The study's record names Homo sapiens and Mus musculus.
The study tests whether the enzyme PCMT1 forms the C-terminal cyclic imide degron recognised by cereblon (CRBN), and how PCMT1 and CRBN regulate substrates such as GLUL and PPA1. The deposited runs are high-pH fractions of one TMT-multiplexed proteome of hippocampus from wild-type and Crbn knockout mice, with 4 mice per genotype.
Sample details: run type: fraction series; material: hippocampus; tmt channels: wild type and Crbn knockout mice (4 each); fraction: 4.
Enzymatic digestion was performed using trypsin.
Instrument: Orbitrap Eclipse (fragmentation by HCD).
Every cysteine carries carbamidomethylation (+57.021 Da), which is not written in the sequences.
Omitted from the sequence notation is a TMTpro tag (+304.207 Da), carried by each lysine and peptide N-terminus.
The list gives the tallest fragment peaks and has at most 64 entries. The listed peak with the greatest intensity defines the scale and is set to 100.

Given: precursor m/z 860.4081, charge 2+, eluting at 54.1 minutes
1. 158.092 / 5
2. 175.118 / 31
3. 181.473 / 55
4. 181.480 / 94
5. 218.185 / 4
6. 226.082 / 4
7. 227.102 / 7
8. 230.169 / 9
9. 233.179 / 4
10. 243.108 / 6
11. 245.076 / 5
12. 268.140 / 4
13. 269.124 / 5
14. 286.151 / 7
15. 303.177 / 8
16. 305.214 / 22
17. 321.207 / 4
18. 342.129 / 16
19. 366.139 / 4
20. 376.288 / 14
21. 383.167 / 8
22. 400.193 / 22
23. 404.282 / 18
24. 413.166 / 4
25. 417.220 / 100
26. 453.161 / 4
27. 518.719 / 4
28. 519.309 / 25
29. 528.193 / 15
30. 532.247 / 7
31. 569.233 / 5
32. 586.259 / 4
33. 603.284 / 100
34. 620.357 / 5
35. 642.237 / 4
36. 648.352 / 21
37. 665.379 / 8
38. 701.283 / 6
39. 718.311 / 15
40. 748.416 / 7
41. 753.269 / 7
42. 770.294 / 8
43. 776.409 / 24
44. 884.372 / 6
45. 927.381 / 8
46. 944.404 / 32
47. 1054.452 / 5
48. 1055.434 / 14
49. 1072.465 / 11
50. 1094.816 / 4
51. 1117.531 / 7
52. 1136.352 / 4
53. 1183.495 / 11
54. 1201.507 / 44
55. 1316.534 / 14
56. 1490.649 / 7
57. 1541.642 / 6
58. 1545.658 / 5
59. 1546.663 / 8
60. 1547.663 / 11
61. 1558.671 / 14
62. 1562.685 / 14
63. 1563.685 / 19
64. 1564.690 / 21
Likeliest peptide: VDEQPEDADNQR [confident]
Molecular formula: C63[13C]7H111N19[15N]2O29 | Share of listed intensity explained: 65% | Bonds covered: 10 of 11 | Source protein: Voltage-dependent N-type calcium channel subunit alpha-1B (Cacna1b, O55017) | Position in protein: 1040-1051 | Order not shown by the fragments: P5-E6
Peak labels: 175.118 (y1), 303.177 (y2), 417.220 (y3), 532.247 (y4), 603.284 (y5), 718.311 (y6), 944.404 (y8), 1072.465 (y9), 1201.507 (y10), 1316.534 (y11), 404.282 (b1), 519.309 (b2), 648.352 (b3), 776.409 (b4), 1117.531 (b7), 158.092 (y1-NH3), 286.151 (y2-NH3), 400.193 (y3-NH3), 586.259 (y5-NH3), 701.283 (y6-NH3), 927.381 (y8-NH3), 1054.452 (y9-H2O), 1055.434 (y9-NH3), 1183.495 (y10-H2O), 376.288 (a1), 620.357 (a3), 748.416 (a4), 227.102 (internal-PE), 243.108 (internal-NQ), 245.076 (internal-DE), 342.129 (internal-PED), 413.166 (internal-PEDA), 528.193 (internal-PEDAD), 642.237 (internal-PEDADN), 305.214 (tag ion)